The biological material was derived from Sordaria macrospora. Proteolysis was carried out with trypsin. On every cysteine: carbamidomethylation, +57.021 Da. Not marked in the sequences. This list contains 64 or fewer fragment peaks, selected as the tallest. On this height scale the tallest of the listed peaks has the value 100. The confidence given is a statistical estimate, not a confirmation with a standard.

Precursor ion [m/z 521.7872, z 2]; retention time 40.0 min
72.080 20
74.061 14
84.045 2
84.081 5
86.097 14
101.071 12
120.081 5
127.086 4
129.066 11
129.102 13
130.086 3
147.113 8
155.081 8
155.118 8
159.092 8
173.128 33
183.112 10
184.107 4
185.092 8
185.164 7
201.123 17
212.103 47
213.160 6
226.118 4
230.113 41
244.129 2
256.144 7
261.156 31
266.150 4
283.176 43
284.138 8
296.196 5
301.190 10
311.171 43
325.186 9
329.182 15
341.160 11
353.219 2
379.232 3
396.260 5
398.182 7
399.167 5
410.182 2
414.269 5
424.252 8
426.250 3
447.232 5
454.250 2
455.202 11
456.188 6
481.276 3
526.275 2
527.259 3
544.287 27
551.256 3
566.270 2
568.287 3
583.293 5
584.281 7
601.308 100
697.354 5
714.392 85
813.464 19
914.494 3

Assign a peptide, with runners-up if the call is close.
GATVLGPWNK
Confidence: 99%

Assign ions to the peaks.
72.080 = imm(V) | 74.061 = imm(T) | 84.081 = imm(K-NH3) | 86.097 = imm(L/I) | 101.071 = a2 | 127.086 = internal-GP-CO | 129.066 = b2 | 129.102 = y1-H2O | 130.086 = y1-NH3 | 147.113 = y1 | 155.081 = internal-GP | 159.092 = imm(W) | 173.128 = internal-TV-CO | 183.112 = internal-TV-H2O | 185.164 = internal-VL-CO | 201.123 = internal-TV | 212.103 = b3-H2O | 213.160 = internal-VL | 230.113 = b3 | 244.129 = y2-NH3 | 256.144 = internal-PW-CO | 261.156 = y2 | 284.138 = internal-PW | 311.171 = b4-H2O | 329.182 = b4 | 341.160 = internal-GPW | 398.182 = internal-PWN | 424.252 = b5-H2O | 447.232 = y3 | 455.202 = internal-GPWN | 481.276 = b6-H2O | 526.275 = y4-H2O | 527.259 = y4-NH3 | 544.287 = y4 | 584.281 = y5-NH3 | 601.308 = y5 | 714.392 = y6 | 813.464 = y7

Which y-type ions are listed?
y1, y2, y3, y4, y5, y6 and y7.

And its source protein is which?
Cupin type-1 domain-containing protein (SMACR_01555, A0A8S9A0E5), residues 78 to 87.

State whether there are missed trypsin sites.
Missed sites: 0.

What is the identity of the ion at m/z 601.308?
mz=601.308; ion=y5; description=the last 5 residues (GPWNK), charge 1+